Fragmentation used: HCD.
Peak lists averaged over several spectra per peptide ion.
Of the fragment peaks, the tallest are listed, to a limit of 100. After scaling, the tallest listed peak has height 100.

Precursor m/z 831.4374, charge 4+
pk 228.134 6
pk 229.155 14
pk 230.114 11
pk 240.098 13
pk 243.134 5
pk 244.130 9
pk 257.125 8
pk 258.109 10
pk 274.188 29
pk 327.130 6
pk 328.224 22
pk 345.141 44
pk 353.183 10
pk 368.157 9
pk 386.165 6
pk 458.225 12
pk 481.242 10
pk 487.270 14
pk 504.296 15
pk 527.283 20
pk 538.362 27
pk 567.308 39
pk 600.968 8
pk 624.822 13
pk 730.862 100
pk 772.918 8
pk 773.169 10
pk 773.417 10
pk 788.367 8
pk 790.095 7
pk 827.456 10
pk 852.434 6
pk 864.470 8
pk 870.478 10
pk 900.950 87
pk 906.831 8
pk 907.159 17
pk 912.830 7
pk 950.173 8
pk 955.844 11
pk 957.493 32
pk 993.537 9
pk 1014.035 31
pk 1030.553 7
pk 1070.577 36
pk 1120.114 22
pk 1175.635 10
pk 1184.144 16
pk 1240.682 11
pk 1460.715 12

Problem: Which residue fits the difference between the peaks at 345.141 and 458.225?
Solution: The gap amounts to 113.084; the matching residue is leucine or isoleucine (L/I) at residue mass 113.084.

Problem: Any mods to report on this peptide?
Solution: No, there is none to report.

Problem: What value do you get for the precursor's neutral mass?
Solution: Mass (neutral) 3321.720 Da, computed as (m/z − 1.00728) × 4.

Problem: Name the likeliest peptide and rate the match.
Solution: SEQLEQQLQVLLLPKDPDDERNAFLEVR
Confidence: 0.99
Other candidates: -

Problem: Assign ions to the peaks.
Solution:
- 274.19: y(2)
- 567.31: y(9)^2+
- 624.82: y(10)^2+
- 1460.72: y(12)
- 730.86: y(12)^2+
- 900.95: y(15)^2+
- 600.97: y(15)^3+
- 957.49: y(16)^2+
- 1014.04: y(17)^2+
- 1070.58: y(18)^2+
- 1120.11: y(19)^2+
- 1184.14: y(20)^2+
- 1240.68: y(21)^2+
- 827.46: y(21)^3+
- 912.83: y(23)^3+
- 955.84: y(24)^3+
- 993.54: y(25)^3+
- 345.14: b(3)
- 458.23: b(4)
- 1175.64: y(20)-17^2+
- 327.13: b(3)-18
- 228.13: internal-QV
- 230.11: internal-EQ-28
- 240.10: internal-EQ-18
- 243.13: internal-LE
- 244.13: internal-KD
- 257.13: internal-QQ
- 258.11: internal-EQ
- 368.16: internal-EQQ-18
- 386.17: internal-EQQ

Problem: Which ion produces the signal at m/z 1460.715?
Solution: m/z 1460.715 is assigned as y(12), that is, the last 12 residues (PDDERNAFLEVR), charge 1+.

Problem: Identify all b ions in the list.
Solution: b3 and b4.

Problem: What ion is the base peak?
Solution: It is y(12)^2+ at m/z 730.862: the last 12 residues (PDDERNAFLEVR), charge 2+.

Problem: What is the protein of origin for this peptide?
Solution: Peptide chain release factor RF1 (prfA, P0A7I0), residues 89 to 116.